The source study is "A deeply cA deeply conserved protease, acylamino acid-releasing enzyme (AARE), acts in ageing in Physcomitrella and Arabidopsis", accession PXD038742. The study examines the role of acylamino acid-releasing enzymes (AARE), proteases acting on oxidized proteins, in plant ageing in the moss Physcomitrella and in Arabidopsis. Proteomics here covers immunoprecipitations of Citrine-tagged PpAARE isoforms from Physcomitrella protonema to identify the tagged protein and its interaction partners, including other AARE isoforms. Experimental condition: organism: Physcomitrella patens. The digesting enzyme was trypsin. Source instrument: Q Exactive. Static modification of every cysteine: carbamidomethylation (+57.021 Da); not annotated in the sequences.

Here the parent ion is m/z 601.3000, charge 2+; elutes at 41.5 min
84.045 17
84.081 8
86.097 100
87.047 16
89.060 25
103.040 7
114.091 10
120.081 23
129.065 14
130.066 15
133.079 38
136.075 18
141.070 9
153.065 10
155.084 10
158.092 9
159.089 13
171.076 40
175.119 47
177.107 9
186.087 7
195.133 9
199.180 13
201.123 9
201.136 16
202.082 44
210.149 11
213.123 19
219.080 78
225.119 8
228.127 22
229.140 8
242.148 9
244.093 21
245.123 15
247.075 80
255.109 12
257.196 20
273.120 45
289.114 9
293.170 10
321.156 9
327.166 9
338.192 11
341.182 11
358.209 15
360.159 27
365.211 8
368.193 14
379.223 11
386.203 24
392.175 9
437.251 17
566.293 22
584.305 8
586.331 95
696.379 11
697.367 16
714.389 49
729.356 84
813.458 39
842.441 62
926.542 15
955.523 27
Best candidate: DMLLYEVYR
How sure: confident
Alternative assignments: none in contention
Molecular formula: C55H84N12O16S
Monoisotopic mass: 1200.5849 Da
Error: +0.5 ppm
Intensity explained: 40%
Bonds covered: 6 of 8
Protein match: Uncharacterized protein (LOC112282460, A9TM36)
Position in protein: 301-309
Measured neutral mass: 1200.585 Da
Annotation: 86.097 = imm L/I; 729.356 = y5; 247.075 = b2; 219.080 = a2; 842.441 = y6; 175.119 = y1; 360.159 = b3; 955.523 = y7; 566.293 = y4; 136.075 = imm Y; 437.251 = y3; 84.045 = imm E-H2O; 321.156 = y2-NH3; 158.092 = y1-NH3